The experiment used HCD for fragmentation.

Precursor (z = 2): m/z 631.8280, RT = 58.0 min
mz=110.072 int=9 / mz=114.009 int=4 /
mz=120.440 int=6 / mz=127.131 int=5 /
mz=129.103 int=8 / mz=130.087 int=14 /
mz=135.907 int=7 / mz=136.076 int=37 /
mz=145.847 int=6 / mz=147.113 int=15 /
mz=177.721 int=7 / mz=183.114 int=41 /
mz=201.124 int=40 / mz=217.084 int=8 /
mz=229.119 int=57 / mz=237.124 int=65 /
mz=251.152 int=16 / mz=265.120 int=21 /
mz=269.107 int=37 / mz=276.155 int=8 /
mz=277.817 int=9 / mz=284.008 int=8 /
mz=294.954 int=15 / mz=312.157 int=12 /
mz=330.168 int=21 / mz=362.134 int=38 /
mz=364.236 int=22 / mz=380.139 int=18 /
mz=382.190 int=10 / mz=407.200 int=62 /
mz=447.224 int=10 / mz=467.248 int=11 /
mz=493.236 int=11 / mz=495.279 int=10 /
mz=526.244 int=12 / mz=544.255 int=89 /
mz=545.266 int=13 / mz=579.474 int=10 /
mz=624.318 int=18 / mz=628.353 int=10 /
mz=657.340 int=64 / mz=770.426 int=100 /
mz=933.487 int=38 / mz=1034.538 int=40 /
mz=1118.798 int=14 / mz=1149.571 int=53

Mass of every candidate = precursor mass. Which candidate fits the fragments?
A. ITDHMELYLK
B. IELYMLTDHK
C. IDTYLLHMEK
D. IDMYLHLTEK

Choice C, IDTYLLHMEK.

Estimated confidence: very high
Fragment annotation:
110.072 → immonium H
129.103 → y1-H2O+
130.087 → y1-NH3+
136.076 → immonium Y
147.113 → y1+
201.124 → a2+
217.084 → internal-DT
229.119 → b2+
237.124 → internal-TY-CO
251.152 → internal-LH
265.120 → internal-TY
269.107 → internal-HM
276.155 → y2+
312.157 → b3-H2O+
330.168 → b3+
364.236 → internal-LLH
382.190 → internal-LHM
407.200 → y3+
467.248 → y7++
493.236 → b4+
495.279 → internal-LLHM
526.244 → y4-H2O+
544.255 → y4+
657.340 → y5+
770.426 → y6+
933.487 → y7+
1034.538 → y8+
1149.571 → y9+